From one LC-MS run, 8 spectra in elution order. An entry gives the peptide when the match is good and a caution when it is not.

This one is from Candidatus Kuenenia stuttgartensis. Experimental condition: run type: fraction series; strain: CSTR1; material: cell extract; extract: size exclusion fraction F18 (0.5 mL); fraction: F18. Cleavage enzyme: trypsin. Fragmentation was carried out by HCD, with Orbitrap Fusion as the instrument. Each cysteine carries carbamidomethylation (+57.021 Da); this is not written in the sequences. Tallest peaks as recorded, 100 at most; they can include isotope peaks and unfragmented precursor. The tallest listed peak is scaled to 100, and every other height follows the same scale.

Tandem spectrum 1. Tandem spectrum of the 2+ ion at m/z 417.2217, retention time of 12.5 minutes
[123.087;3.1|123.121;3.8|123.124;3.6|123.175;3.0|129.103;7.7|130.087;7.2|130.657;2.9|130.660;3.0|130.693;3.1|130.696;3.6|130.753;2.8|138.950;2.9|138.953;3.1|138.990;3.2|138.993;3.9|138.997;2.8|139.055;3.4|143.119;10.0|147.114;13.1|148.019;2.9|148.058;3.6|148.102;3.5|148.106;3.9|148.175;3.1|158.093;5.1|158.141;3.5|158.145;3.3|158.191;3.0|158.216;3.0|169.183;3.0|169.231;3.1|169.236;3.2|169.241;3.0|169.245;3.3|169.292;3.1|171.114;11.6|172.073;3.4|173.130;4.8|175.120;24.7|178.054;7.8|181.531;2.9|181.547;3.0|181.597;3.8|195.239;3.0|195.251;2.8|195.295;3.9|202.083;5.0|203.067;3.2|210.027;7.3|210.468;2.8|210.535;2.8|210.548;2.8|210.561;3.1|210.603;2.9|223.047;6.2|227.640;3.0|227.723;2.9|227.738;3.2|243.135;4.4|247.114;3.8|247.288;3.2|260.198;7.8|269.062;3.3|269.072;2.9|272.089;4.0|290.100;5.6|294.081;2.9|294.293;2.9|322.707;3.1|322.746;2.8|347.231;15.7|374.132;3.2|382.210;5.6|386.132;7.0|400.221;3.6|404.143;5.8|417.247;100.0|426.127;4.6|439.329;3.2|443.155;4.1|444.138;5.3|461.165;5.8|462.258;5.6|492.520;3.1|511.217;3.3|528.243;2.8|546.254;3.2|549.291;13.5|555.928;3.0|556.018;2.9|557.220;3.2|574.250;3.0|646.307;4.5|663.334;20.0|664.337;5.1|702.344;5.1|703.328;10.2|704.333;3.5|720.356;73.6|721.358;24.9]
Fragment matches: 720.356 y7, 721.358 y7 M+1, 663.334 y6, 347.231 y3, 549.291 y5, 147.114 y1, 171.114 b2, 703.328 y7-17, 143.119 a2, 260.198 y2, 129.103 y1-18, 130.087 y1-17, 404.143 int. NSDS, 290.100 int. SDS, 462.258 y4, 702.344 y7-18, 664.337 y6 M+1, 646.307 y6-17, 272.089 int. SDS-18, 704.333 y7-17 M+1, 557.220 b6-17, 546.254 a6, 374.132 int. GNSD, 574.250 b6
Best match: LGNSDSIK - 99%
Mods: none | Backbone bonds with an ion: 7 of 7 | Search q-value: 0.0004 | From protein: Probable periplasmic serine endoprotease DegP-like (degP, Q1Q2D9) | Observed mass: 832.429 Da

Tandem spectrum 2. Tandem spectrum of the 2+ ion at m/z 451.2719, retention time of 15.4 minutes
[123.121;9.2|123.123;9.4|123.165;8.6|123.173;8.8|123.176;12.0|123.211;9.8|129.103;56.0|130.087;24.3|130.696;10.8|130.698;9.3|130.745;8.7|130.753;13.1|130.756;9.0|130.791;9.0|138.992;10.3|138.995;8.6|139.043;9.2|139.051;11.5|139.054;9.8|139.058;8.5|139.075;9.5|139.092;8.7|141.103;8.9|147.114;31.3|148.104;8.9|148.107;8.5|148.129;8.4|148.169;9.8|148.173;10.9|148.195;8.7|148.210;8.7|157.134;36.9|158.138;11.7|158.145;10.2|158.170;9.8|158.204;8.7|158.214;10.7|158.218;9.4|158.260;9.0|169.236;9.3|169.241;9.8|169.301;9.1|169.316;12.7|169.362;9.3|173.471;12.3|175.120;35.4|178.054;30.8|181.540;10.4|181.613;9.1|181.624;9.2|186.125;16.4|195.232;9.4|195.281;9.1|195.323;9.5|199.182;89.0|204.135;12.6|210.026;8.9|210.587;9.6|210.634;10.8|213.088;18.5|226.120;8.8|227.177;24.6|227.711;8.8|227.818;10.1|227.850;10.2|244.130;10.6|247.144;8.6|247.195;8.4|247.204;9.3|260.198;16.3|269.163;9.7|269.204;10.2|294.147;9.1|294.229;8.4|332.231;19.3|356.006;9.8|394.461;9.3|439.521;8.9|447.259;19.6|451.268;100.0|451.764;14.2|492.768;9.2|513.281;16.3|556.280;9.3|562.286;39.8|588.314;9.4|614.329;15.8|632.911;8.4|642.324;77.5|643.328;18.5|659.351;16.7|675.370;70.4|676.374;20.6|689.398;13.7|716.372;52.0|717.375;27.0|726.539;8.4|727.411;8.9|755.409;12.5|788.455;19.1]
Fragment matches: 199.182 a2, 675.370 y6, 129.103 y1-18, 562.286 y5, 147.114 y1, 227.177 b2, 130.087 y1-17, 676.374 y6 M+1, 447.259 y4, 332.231 y3, 788.455 y7, 186.125 y2-18, 204.135 y2
Best match: LLIDDKGK - 99%
Mods: none | Backbone bonds with an ion: 7 of 7 | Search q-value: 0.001 | From protein: Translation initiation factor IF-2 (infB, Q1Q1G5) | Observed mass: 900.529 Da

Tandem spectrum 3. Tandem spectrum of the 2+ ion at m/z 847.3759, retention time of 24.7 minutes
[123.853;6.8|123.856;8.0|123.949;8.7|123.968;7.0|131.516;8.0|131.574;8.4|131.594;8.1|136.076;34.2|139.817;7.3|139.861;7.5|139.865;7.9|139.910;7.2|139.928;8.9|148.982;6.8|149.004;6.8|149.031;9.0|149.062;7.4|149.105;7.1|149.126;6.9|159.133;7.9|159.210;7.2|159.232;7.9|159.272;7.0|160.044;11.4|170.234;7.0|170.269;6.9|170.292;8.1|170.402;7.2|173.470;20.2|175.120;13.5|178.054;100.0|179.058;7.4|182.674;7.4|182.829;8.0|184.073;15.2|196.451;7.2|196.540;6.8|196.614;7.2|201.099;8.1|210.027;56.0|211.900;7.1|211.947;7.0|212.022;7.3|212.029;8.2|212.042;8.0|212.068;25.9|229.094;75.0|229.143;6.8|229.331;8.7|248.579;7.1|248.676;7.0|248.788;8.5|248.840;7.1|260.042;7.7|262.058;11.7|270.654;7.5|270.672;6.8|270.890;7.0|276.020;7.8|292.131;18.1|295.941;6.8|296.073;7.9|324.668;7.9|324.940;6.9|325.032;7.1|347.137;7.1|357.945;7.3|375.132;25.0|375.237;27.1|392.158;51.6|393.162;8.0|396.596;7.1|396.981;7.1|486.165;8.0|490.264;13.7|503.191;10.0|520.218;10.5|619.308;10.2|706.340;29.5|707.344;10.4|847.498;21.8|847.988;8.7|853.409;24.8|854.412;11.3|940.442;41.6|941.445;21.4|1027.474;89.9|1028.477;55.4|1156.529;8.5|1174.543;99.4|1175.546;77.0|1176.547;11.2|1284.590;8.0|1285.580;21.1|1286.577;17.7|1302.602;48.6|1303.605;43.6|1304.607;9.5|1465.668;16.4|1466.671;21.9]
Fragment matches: 1174.543 y10, 1027.474 y9, 1175.546 y10 M+1, 229.094 b2, 1028.477 y9 M+1, 392.158 b3, 1302.602 y11, 1303.605 y11 M+1, 940.442 y8, 136.076 imm Y, 706.340 y6, 375.237 y3, 212.068 b2-17, 375.132 b3-17, 853.409 y7, 1466.671 y12 M+1, 941.445 y8 M+1, 1285.580 y11-17, 292.131 int. YQ, 1286.577 y11-17 M+1, 1465.668 y12, 490.264 y4, 175.120 y1, 854.412 y7 M+1, 1176.547 y10 M+2, 520.218 b4, 707.344 y6 M+1, 619.308 y5, 503.191 b4-17, 1304.607 y11 M+2, 1156.529 y10-18, 201.099 a2, 1284.590 y11-18, 393.162 b3 M+1
Best match: NNYQFSSFSEDSLR - 99%
Mods: none | Backbone bonds with an ion: 11 of 13 | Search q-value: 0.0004 | Observed mass: 1692.737 Da

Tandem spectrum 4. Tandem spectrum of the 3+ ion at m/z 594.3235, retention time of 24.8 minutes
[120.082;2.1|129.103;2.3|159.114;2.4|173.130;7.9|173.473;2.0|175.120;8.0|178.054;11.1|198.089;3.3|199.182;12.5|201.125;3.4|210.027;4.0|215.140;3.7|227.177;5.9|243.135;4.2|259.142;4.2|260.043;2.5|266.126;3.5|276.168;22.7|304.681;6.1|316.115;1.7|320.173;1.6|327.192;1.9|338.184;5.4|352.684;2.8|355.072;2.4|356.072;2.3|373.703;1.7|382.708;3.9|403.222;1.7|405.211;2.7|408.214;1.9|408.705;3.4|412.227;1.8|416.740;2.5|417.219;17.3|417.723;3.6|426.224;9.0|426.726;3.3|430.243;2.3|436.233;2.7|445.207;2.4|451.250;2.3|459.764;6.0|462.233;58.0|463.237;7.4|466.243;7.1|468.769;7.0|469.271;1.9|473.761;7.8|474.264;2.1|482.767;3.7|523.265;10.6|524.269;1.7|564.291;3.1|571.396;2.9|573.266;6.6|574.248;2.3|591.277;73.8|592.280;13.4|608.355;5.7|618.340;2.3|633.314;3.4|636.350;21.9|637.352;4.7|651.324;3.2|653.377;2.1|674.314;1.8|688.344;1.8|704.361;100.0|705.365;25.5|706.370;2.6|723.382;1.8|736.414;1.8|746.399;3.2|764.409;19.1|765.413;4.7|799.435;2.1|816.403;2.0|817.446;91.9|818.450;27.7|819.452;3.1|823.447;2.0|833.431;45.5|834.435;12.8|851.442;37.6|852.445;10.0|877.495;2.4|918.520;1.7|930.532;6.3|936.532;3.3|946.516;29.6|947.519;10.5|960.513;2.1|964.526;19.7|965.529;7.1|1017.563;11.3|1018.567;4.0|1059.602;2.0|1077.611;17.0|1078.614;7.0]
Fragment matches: 704.361 y6, 817.446 y7, 591.277 y5, 462.233 y4, 833.431 b8-18, 851.442 b8, 946.516 b9-18, 818.450 y7 M+1, 705.365 y6 M+1, 276.168 y2, 636.350 b6, 964.526 b9, 764.409 b7, 417.219 b8-18^2, 1077.611 b10, 592.280 y5 M+1, 834.435 b8-18 M+1, 199.182 int. II-28, 1017.563 y9, 523.265 b5, 947.519 b9-18 M+1, 852.445 b8 M+1, 426.224 b8^2, 175.120 y1, 173.130 a2, 473.761 b9-18^2, 463.237 y4 M+1, 466.243 b4, 965.529 b9 M+1, 1078.614 b10 M+1, 573.266 y5-18, 930.532 y8, 227.177 int. II, 608.355 a6, 338.184 b3, 637.352 b6 M+1, 765.413 b7 M+1, 259.142 y2-17, 243.135 int. IE, 1018.567 y9 M+1, 382.708 b7^2, 482.767 b9^2, 215.140 int. IE-28, 417.723 b8-18^2 M+1, 266.126 int. HQ, 201.125 b2, 426.726 b8^2 M+1, 936.532 a9, 746.399 b7-18, 819.452 y7 M+2, 352.684 y6^2, 436.233 int. IHQG, 405.211 y3, 706.370 y6 M+2, 445.207 y4-17, 618.340 b6-18, 574.248 y5-17, 474.264 b9-18^2 M+1, 799.435 y7-18, 1059.602 b10-18, 823.447 a8, 736.414 a7, 524.269 b5 M+1, 316.115 int. EGE, 373.703 b7-18^2, 320.173 b3-18
Best match: SIHQGIQSIIIEGETR - 99%
Mods: none | Backbone bonds with an ion: 14 of 15 | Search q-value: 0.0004 | Observed mass: 1779.949 Da

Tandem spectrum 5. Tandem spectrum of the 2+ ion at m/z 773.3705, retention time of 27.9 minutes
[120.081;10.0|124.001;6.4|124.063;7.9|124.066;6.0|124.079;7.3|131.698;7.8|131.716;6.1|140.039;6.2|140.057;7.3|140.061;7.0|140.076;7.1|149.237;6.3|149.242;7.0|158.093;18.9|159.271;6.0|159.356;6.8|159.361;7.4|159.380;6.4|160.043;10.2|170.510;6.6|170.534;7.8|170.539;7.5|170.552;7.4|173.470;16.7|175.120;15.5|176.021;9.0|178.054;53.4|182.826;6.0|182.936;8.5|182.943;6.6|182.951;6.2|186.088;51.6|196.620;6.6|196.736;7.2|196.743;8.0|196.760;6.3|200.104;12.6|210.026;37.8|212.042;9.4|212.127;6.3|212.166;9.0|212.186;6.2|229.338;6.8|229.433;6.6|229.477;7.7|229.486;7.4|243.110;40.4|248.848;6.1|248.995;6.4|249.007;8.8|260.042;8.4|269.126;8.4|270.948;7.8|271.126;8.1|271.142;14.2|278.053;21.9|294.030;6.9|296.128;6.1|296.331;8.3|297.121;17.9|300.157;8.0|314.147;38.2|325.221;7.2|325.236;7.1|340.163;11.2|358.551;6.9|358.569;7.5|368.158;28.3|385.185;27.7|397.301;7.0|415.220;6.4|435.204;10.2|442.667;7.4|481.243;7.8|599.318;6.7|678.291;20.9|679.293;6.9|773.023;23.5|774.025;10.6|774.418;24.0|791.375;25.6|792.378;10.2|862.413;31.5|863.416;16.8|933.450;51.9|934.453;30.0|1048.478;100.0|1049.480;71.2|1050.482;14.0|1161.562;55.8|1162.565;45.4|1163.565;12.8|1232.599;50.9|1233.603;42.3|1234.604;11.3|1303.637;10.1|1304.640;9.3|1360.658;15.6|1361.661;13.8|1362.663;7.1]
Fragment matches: 1048.478 y9, 1049.480 y9 M+1, 1161.562 y10, 933.450 y8, 186.088 b2, 1232.599 y11, 1162.565 y10 M+1, 1233.603 y11 M+1, 243.110 b3, 314.147 b4, 862.413 y7, 934.453 y8 M+1, 368.158 b5-17, 385.185 b5, 791.375 y6, 678.291 y5, 158.093 a2, 297.121 b4-17, 863.416 y7 M+1, 1360.658 y13, 175.120 y1, 271.142 int. AGAA, 1050.482 y9 M+2, 1361.661 y13 M+1, 1163.565 y10 M+2, 200.104 int. AGA, 1234.604 y11 M+2, 792.378 y6 M+1, 435.204 y3, 1303.637 y12, 1304.640 y12 M+1, 300.157 int. AID, 481.243 b6-17, 1362.663 y13 M+2, 679.293 y5 M+1
Best match: NAGAAIDAALNEMER - 99%
Mods: none | Backbone bonds with an ion: 11 of 14 | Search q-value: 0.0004 | From protein: FAD:protein FMN transferase (apbE, Q1Q6M7) | Observed mass: 1544.726 Da

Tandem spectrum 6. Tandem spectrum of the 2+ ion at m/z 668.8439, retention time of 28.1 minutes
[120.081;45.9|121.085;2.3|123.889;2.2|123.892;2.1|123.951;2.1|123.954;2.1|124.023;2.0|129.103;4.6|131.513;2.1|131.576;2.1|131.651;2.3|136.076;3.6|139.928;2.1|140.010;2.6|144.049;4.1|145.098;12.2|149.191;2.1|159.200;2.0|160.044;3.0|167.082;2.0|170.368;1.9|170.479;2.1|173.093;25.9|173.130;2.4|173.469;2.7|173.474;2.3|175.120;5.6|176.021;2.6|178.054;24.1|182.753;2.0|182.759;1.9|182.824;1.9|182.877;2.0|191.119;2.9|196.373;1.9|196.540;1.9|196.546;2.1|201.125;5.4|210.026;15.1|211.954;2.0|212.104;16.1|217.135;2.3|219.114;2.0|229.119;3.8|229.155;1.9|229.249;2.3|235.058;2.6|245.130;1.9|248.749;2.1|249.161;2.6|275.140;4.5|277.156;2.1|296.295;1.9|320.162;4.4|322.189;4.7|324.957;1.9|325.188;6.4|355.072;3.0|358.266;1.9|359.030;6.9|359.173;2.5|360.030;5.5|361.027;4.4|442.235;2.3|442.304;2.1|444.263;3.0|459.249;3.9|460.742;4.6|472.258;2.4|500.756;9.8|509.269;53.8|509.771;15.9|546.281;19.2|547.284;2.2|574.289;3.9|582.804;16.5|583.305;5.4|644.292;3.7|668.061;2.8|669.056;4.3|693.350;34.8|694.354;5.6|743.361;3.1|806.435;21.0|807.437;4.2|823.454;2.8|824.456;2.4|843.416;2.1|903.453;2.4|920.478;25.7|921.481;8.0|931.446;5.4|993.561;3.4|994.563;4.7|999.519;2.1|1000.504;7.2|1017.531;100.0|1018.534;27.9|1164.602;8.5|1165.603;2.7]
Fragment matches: 1017.531 y8, 509.269 y8^2, 120.081 imm F, 693.350 y5, 1018.534 y8 M+1, 173.093 b2, 920.478 y7, 806.435 y6, 546.281 y4, 582.804 y9^2, 212.104 int. PN, 509.771 y8^2 M+1, 145.098 a2, 500.756 y8-17^2, 1164.602 y9, 921.481 y7 M+1, 1000.504 y8-17, 325.188 int. PNL, 175.120 y1, 694.354 y5 M+1, 583.305 y9^2 M+1, 322.189 y2, 460.742 y7^2, 320.162 b3, 807.437 y6 M+1, 459.249 y3, 574.289 y9-17^2, 191.119 int. AF-28, 1165.603 y9 M+1, 359.173 int. FPN, 903.453 y7-17, 472.258 int. FPNL, 121.085 imm F M+1, 217.135 int. FP-28, 547.284 y4 M+1, 999.519 y8-18, 219.114 int. AF, 245.130 int. FP
Best match: TAFPNLFSHFR - 99%
Mods: none | Backbone bonds with an ion: 9 of 10 | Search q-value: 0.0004 | Observed mass: 1335.673 Da

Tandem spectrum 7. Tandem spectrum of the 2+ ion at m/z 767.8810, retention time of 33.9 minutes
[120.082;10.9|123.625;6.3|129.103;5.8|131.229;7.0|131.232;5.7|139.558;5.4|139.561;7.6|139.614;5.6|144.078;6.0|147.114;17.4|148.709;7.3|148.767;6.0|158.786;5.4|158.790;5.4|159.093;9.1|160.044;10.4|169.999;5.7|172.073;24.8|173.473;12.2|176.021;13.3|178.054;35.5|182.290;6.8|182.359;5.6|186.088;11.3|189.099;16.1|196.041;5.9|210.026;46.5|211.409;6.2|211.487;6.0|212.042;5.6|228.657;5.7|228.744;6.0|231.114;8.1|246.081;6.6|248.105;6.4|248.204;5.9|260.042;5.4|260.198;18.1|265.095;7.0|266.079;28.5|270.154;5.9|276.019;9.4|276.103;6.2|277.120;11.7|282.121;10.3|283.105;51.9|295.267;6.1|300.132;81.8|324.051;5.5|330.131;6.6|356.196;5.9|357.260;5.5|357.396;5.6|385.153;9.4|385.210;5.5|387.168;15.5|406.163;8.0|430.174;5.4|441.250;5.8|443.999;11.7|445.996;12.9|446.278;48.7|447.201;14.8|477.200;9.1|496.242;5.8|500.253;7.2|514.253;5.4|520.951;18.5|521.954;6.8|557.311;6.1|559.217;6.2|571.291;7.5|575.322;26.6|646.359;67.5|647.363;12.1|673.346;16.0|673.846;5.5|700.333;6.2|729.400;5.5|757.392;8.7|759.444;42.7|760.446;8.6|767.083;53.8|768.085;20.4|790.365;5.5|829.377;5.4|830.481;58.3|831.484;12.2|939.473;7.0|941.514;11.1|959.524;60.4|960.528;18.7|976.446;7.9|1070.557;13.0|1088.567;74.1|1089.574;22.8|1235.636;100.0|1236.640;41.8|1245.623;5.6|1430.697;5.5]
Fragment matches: 1235.636 y10, 300.132 b3, 1088.567 y9, 646.359 y5, 959.524 y8, 830.481 y7, 283.105 b3-17, 446.278 y3, 759.444 y6, 1236.640 y10 M+1, 575.322 y4, 172.073 b2, 1089.574 y9 M+1, 960.528 y8 M+1, 260.198 y2, 147.114 y1, 673.346 y11-18^2, 387.168 int. AEW, 447.201 b4, 1070.557 y9-18, 831.484 y7 M+1, 647.363 y5 M+1, 277.120 int. FE, 186.088 int. GQ, 941.514 y8-18, 120.082 imm F, 282.121 b3-18, 477.200 int. FEEA, 159.093 imm W, 760.446 y6 M+1, 406.163 int. FEE, 500.253 int. IAEW, 330.131 int. EEA, 559.217 b5-17, 557.311 y4-18, 144.078 a2, 129.103 y1-18, 385.210 int. EAIA, 673.846 y11-18^2 M+1, 430.174 b4-17
Best match: NGQFEEAIAEWLK - 99%
Mods: none | Backbone bonds with an ion: 11 of 12 | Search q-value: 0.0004 | From protein: Similar to Tpr region of human peroxisomal targeting signal-1 receptor Pex5 (KsCSTR_11710, Q1PYD6) | Observed mass: 1533.747 Da

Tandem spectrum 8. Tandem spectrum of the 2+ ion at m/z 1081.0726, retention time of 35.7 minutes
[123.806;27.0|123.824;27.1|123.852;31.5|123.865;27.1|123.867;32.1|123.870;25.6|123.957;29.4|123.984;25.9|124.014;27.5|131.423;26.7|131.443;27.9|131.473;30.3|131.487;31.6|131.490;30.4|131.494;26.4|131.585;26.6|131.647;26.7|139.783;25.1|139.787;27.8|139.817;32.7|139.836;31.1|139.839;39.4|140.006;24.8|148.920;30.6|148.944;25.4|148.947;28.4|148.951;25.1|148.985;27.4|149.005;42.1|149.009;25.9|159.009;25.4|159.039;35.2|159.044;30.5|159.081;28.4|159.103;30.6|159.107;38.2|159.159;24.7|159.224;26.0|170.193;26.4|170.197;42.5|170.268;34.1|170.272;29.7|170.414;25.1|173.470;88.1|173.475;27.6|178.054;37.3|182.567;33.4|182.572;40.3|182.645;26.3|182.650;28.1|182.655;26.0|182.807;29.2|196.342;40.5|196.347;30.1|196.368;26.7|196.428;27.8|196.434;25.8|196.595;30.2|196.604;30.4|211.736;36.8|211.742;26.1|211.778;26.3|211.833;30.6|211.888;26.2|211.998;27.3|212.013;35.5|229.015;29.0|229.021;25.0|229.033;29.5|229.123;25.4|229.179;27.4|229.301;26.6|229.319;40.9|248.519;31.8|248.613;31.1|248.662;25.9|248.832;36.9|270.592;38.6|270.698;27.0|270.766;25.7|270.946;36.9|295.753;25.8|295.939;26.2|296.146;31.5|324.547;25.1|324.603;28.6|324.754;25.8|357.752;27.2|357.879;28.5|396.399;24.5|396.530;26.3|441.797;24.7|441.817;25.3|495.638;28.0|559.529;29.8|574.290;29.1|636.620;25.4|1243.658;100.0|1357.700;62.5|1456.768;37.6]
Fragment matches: 1243.658 y11, 1357.700 y12, 1456.768 y13, 574.290 b5-18
Best match: IDYLSIVNPETLEAVTEVR - 60%; none of these - 40%
Observed mass: 2160.131 Da